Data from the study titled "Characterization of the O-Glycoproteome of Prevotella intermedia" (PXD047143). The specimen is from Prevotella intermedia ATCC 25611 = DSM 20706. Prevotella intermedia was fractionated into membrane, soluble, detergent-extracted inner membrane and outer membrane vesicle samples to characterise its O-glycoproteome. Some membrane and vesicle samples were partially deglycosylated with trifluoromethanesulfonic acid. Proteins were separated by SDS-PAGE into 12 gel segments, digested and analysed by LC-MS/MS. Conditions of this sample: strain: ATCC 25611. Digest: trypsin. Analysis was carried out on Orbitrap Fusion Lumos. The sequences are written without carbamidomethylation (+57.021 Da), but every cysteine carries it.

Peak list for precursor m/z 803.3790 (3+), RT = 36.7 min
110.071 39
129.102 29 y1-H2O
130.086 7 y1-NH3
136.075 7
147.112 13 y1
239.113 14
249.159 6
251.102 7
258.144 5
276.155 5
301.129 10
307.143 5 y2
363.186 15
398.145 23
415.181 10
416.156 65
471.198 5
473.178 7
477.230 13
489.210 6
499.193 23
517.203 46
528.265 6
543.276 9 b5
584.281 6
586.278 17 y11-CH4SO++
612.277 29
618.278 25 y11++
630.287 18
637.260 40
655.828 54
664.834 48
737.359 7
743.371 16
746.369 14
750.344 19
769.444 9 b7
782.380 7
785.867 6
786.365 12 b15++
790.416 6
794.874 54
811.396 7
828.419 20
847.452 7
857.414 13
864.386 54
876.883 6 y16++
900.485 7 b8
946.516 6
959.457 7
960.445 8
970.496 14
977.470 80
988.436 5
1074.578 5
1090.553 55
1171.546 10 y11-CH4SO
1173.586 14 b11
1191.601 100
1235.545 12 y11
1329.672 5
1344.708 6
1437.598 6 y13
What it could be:
1) KLDADILMASDPDADRVGM[Oxidation]ACK (confidence 90%)
PTMs: oxidation on M19
Formula: C98H166N28O36S3
Bonds covered: 9 of 21
Order not shown by the fragments: K1-D5, S10-D11, P12-D15, R16-A20
Likely interfering peptide: QLSLDRDPHGNVQVSLIETER, charge 3, m/z 802.75; its peaks: b7 = 828.419, y7 = 847.452, y8 = 946.516, y9 = 1074.578, y12 = 1344.708